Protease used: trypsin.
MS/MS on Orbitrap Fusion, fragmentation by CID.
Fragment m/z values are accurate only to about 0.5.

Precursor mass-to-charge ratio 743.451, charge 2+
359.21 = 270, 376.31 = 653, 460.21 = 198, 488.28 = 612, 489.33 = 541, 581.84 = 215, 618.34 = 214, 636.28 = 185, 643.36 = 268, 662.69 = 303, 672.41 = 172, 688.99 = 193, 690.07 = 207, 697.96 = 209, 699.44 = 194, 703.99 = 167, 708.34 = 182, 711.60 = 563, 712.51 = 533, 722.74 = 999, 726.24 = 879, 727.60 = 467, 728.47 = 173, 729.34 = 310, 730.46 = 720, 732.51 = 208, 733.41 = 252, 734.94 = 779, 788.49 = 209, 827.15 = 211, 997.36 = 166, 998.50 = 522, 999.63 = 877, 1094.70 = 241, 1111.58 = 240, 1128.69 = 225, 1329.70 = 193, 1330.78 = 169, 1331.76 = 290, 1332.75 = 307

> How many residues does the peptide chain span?
Number of residues: 8.

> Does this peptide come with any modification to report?
Yes. To be listed: a TMT 6/10/11-plex tag on the N-terminus, acetylation on K5 and a TMT 6/10/11-plex tag on K8.

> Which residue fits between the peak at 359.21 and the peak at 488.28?
The residue matching the gap of 129.07 is glutamate (E), residue mass 129.04.

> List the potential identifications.
(tmt)-EEPIK(ac)EIK(tmt)
Confidence in the match: confident, 99%

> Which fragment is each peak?
b1	359.21
y1	376.31
a2	460.21
b2	488.28
y3	618.34
y4	788.49
y6	998.50

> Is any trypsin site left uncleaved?
Missed sites: 0.